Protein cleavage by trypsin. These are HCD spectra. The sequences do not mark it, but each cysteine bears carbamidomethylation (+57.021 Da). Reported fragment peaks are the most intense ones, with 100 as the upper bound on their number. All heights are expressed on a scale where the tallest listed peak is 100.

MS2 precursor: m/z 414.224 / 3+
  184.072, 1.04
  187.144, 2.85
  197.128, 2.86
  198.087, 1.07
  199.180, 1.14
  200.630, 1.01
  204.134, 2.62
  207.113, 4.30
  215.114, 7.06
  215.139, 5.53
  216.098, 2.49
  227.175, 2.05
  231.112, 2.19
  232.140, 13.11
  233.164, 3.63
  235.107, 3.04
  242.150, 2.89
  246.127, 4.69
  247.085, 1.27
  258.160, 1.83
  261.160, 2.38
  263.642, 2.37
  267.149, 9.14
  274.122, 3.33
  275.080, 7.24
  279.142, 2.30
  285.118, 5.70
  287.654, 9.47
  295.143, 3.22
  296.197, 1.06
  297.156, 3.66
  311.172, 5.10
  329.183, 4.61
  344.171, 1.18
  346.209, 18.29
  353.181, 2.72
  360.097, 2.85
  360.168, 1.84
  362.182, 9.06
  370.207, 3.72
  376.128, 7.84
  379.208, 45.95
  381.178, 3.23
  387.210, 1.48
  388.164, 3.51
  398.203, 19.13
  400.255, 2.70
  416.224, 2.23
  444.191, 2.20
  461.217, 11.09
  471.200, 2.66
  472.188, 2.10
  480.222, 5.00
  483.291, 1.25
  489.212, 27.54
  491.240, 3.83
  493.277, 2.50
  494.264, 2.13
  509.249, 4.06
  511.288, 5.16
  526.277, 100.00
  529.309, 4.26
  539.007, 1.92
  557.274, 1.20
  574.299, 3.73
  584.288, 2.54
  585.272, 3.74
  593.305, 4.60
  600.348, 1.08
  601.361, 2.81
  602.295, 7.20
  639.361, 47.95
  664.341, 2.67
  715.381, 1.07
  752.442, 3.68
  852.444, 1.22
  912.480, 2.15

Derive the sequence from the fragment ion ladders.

Taking the precursor at m/z 414.224 with its charge of 3+, we get a neutral mass of 1239.650 Da.

y ladder as read from the C-terminus, with water plus a proton (19.018) as the base:
y2 232.140: +213.122 = a gap that could be G + R, or N + V
y3 379.208: +147.068 = F
y4 526.277: +147.069 = F
y5 639.361: +113.084 = L/I
y6 752.442: +113.081 = L/I
y7 912.480: +160.038 = C(+57.02)
Interval from the last y ion to the full peptide (MH+): 328.18 = an unresolved gap

The b series is read from the N-terminus and starts from a proton (1.007):
b2 215.139: +214.132 = a gap that could be L/I + T
b3 329.183: +114.044 = N
b4 489.212: +160.029 = C(+57.02)
b5 602.295: +113.083 = L/I
b6 715.381: +113.086 = L/I

Reading, N- to C-terminus: (214.132 Da)NCLLFF(213.122 Da) (unresolved stretches are given as masses). Mass does not tell L from I, so L stands for either.

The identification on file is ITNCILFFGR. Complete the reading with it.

IT weighs 214.132, for the gap of 214.132.
GR weighs 213.123, for the gap of 213.122.
The whole peptide comes to 1239.643 Da, against 1239.650 measured.

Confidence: very strong, 99%
Interpreted peaks:
- 187.144: a(2)
- 197.128: b(2)-H2O
- 198.087: internal TN-H2O
- 199.180: internal IL-CO
- 215.114: y(2)-NH3
- 215.139: b(2)
- 216.098: internal TN
- 227.175: internal IL
- 232.140: y(2)
- 233.164: internal LF-CO
- 246.127: internal CI-CO
- 247.085: internal NC-CO
- 261.160: internal LF
- 263.642: y(4) 2+
- 267.149: internal FF-CO
- 274.122: internal CI
- 275.080: internal NC
- 295.143: internal FF
- 311.172: b(3)-H2O
- 329.183: b(3)
- 362.182: y(3)-NH3
- 376.128: internal TNC
- 379.208: y(3)
- 388.164: internal NCI
- 461.217: a(4)
- 471.200: b(4)-H2O
- 472.188: b(4)-NH3
- 489.212: b(4)
- 509.249: y(4)-NH3
- 526.277: y(4)
- 574.299: a(5)
- 584.288: b(5)-H2O
- 585.272: b(5)-NH3
- 602.295: b(5)
- 639.361: y(5)
- 715.381: b(6)
- 752.442: y(6)
- 912.480: y(7)